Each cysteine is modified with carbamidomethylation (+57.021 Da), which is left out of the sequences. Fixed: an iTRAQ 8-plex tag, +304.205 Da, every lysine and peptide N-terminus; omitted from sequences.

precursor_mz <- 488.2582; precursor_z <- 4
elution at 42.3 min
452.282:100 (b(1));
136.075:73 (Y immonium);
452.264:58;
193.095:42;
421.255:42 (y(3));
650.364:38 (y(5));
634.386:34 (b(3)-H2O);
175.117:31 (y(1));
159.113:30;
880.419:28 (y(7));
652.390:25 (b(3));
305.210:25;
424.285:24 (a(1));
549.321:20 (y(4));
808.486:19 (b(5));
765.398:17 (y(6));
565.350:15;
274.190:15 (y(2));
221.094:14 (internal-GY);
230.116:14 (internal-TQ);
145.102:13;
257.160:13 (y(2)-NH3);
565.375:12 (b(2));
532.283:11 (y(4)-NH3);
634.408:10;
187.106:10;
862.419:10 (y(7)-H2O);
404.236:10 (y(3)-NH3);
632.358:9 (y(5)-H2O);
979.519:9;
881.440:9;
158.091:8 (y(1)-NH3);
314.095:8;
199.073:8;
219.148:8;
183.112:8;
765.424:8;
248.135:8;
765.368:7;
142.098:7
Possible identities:
1. FISVGYVDDTQFVR	99%
Modifications: only the fixed ones
Molecular formula: C83[13C]7H136N21[15N]O26
Monoisotopic mass: 1949.0201 Da
Error: -8.4 ppm
Matched intensity: 67%
Backbone bonds with an ion: 11 of 13
Residues whose order the peaks leave open: V4-G5, Y6-V7

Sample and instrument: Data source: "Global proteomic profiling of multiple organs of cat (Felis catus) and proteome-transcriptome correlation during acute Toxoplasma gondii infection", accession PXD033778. The material is from Felis catus. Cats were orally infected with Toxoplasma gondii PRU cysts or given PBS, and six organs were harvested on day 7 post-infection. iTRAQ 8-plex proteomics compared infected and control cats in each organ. Recorded for this sample: time: 7 days post-infection. Peptides were generated by digestion with trypsin. Data acquired on TripleTOF 5600.